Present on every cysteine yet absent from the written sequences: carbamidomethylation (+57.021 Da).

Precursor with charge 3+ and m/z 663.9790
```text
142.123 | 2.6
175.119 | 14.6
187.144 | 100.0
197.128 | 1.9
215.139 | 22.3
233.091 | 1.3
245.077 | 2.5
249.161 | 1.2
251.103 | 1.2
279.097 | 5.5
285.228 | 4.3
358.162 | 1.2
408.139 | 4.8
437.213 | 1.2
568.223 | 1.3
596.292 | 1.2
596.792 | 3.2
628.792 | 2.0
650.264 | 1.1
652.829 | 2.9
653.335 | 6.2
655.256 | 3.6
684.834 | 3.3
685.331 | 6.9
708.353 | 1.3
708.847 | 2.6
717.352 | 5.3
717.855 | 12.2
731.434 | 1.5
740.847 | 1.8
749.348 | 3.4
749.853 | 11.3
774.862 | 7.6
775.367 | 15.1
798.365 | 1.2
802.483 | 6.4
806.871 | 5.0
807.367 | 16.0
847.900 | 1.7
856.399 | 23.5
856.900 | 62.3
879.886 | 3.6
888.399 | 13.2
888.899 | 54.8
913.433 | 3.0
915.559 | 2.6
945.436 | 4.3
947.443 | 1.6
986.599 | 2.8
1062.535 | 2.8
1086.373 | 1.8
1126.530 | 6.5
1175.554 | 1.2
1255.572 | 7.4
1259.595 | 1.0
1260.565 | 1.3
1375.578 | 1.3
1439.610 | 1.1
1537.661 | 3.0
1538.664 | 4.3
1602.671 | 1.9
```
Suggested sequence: TLYDELEVTEGM(ox)RFDR
Estimated confidence: confident
Next best: none
Precursor mass error: +0.1 ppm
Bond coverage: 8 of 15
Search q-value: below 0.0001
From protein: Heat shock protein 60 (SMACR_02337, A0A8S8ZTK5)
Position in protein: 205-220
Organism: Sordaria macrospora
Observed mass: 1988.915 Da
Annotation:
175.119	y1
437.213	y3
1126.530	y9
1255.572	y10
684.834	y11^2
749.348	y12^2
806.871	y13^2
888.399	y14^2
215.139	b2
1062.535	y9-CH4SO
652.829	y11-CH4SO^2
740.847	y12-NH3^2
856.399	y14-CH4SO^2
879.886	y14-NH3^2
197.128	b2-H2O
717.352	b6-H2O
1175.554	b10-H2O
187.144	a2
358.162	internal-DEL
408.139	internal-YDE

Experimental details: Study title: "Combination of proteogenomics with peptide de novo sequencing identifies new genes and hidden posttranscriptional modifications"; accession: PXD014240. The biological material was derived from Sordaria macrospora. Sample details: strain: R19027 (wild type); genotype: wild type; genome: PRJNA391581; material: mycelium; time: 7 days; medium: BMM liquid medium; method: trypsin digestion, pH 8. Proteolysis: trypsin.